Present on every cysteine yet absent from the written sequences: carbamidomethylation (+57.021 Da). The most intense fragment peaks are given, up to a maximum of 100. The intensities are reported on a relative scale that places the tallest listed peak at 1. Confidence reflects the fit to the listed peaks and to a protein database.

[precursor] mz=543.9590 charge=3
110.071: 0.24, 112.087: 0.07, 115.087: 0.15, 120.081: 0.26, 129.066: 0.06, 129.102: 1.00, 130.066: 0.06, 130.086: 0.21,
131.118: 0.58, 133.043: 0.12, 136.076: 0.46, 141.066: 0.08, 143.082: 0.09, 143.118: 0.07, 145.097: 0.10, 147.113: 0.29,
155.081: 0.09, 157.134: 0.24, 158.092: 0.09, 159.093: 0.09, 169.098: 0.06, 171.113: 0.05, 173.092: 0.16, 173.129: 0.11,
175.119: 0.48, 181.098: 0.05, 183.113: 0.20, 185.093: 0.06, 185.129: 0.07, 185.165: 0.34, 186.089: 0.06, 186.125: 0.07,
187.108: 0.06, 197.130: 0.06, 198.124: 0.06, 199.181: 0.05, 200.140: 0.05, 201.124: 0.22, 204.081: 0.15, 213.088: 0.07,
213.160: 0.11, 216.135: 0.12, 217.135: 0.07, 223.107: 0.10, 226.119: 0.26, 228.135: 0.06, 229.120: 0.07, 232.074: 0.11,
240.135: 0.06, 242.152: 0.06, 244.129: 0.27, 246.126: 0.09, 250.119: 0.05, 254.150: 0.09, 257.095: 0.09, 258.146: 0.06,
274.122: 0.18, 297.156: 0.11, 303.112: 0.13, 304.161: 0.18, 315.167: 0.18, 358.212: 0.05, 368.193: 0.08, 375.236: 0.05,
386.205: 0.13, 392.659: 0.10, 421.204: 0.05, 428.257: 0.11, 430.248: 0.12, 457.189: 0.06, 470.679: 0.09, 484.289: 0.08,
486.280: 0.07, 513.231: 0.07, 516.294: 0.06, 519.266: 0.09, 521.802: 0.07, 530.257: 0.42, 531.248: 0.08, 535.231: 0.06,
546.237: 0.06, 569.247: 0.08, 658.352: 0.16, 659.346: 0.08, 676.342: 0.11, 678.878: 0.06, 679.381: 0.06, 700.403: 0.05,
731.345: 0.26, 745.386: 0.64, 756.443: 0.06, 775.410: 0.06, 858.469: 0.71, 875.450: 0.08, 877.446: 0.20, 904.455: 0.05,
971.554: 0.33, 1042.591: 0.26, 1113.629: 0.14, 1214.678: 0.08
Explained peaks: Imm-R-NH3 (112.087); Imm-C(cam) (133.043); y1-NH3+ (158.092); y1+ (175.119); AAT-H2O internal (226.119); AAT internal (244.129); a2+ (246.126); b2+ (274.122); CAA internal (303.112); y2+ (304.161); AATA internal (315.167); y8++ (486.280); y4-NH3+ (513.231); y9++ (521.802); y4+ (530.257); y5+ (658.352); y13++ (678.878); y13++ isotope (679.381); y6+ (745.386); y7+ (858.469); y8+ (971.554); y9+ (1042.591); y10+ (1113.629); y11+ (1214.678)
Potential peptides:
- LCAATAAILSKPEER, probability 99%
Modifications: only the fixed ones | Elemental formula: C69H120N20O23S | Bond coverage: 11 of 14 | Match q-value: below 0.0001 | Protein's organism: Oryctolagus cuniculus

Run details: The biological source of the sample is Oryctolagus cuniculus. Sample conditions: material: brain-derived extracellular vesicles. Proteolysis was carried out with trypsin. The mass spectrometer used for acquisition was Orbitrap Exploris 240.